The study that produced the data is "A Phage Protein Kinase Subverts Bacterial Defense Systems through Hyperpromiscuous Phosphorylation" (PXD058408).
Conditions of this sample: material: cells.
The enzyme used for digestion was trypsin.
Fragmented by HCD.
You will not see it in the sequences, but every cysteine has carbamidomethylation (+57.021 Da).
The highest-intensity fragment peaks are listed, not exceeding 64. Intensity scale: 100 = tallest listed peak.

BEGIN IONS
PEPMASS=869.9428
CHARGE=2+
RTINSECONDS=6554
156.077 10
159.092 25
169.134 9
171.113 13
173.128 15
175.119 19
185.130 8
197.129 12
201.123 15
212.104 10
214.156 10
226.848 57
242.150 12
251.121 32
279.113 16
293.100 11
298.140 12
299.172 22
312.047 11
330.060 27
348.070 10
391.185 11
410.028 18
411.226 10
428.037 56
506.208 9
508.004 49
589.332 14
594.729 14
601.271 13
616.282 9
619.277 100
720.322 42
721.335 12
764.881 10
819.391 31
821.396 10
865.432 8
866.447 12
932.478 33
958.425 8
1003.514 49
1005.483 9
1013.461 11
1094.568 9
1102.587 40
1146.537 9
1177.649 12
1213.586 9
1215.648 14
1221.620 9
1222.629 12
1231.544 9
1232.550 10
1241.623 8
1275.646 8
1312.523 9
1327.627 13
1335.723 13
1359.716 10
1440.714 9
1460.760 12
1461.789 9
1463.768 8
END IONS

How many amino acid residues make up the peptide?
It contains 16 residues.

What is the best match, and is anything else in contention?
{"MFTGSIVAIVTPMDEK": "very strong, 99%"}

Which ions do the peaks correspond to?
* 251.121 = a2
* 279.113 = b2
* 391.185 = y3
* 506.208 = b5-H2O
* 601.271 = y5-H2O
* 619.277 = y5
* 720.322 = y6
* 819.391 = y7
* 932.478 = y8
* 1003.514 = y9
* 1102.587 = y10
* 1215.648 = y11
* 1359.716 = y13
* 1460.760 = y14